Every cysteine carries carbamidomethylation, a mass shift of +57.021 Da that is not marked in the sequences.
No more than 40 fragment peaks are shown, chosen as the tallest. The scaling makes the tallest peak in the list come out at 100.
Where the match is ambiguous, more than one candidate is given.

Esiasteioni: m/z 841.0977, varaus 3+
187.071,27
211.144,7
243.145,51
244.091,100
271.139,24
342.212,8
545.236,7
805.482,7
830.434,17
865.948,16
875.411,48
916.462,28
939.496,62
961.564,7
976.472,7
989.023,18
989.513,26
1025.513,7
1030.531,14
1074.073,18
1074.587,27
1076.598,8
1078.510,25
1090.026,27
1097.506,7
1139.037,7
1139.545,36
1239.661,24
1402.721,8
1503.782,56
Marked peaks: {"y7": 805.482, "y9": 961.564, "y10": 1076.598, "y11": 1239.661, "y12": 1402.721, "y13": 1503.782, "y15^2+": 830.434, "y16^2+": 865.948, "y17^2+": 939.496, "y18^2+": 989.023, "y20^2+": 1074.073, "b2": 187.071, "b3": 244.091, "b6": 545.236, "int(NK)": 243.145, "int(VNK)": 342.212}
Putative peptide: DAGMGLVFAGVTYYDGVGFLVNKK, probability 0.99
Modified residues: none
Molecular formula: C117H177N27O33S
Error: -0.4 ppm
From protein: Amino-acid ABC transporter-binding protein YhdW (yhdW, Q88NB5)
Location: 113-136

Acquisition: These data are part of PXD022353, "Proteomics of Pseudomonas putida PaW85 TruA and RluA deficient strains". Species of origin: Pseudomonas putida KT2440. Sample details: strain: PaW85 (KT2440 isogenic); material: whole cells; genotype: truA deletion; medium: M9 glucose + casamino acids; time: mid-log phase. Proteolysis: trypsin. Mass spectrometer used: LTQ Orbitrap XL.